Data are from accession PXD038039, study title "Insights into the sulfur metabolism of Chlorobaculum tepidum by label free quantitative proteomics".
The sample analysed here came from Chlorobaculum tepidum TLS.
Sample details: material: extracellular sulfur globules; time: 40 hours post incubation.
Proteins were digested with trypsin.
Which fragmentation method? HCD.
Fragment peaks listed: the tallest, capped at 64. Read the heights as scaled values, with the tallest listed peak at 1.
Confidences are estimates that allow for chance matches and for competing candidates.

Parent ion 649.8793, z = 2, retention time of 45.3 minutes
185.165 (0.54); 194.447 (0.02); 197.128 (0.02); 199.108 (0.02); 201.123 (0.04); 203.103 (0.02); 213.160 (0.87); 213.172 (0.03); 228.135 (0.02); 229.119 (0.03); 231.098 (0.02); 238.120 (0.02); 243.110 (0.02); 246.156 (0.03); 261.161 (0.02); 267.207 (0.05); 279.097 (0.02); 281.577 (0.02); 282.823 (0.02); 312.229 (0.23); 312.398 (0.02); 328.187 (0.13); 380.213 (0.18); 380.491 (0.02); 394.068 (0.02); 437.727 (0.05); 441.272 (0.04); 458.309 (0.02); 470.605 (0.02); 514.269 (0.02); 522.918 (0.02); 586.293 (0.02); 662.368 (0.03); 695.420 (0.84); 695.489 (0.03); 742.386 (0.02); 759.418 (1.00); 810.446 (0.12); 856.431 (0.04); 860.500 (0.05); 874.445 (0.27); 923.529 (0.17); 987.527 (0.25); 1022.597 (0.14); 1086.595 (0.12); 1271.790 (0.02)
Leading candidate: VLVLDPGM[+15.9949]LVAR
Chance of being right: 99%
Not ruled out: none found
Elemental formula: C58H103N15O16S; Mass error: +1.0 ppm; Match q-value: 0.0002; From protein: TPR domain protein (CT2075, Q8KAT0); Position in protein: 206-217; Protein's organism: Chlorobaculum tepidum; Neutral mass: 1297.744 Da; Order taken from the database: V1-L2, G7-M8, L9-V10, A11-R12
Interpreted peaks:
  759.418 y7
  213.160 b2
  695.420 y7-CH4SO
  185.165 a2
  874.445 y8
  987.527 y9
  312.229 b3
  380.213 y7^2+
  923.529 y9-CH4SO
  1022.597 y10-CH4SO
  328.187 VLD internal
  1086.595 y10
  810.446 y8-CH4SO
  437.727 y8^2+
  441.272 LVLD internal
  856.431 y8-H2O
  201.123 LD-CO internal
  229.119 LD internal
  662.368 y6
  246.156 y2
  458.309 y4
  742.386 y7-NH3
  514.269 PGM[+15.9949]LV internal